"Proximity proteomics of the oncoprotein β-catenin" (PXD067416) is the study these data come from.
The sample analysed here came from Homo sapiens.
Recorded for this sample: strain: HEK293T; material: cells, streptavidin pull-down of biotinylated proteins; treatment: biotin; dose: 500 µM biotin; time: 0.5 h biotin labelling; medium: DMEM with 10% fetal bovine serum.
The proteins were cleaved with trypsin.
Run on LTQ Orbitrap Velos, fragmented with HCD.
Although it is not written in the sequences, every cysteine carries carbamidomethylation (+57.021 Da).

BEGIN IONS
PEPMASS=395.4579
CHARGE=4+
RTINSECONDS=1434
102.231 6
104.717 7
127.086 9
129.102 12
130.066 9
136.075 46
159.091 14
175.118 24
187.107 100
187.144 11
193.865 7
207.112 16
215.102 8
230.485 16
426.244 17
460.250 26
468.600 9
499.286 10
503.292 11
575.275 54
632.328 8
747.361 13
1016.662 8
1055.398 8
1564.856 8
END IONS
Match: KVVGDVAYDEAKER
Confidence: strong, 90%
Monoisotopic mass: 1577.8049 Da
Precursor error: -1.5 ppm
Explained intensity: 25%
Neutral mass: 1577.802 Da
Peaks accounted for: y1 at 175.118; y4 at 503.292; y5 at 632.328; y6 at 747.361; b5 at 499.286; imm(Y) at 136.075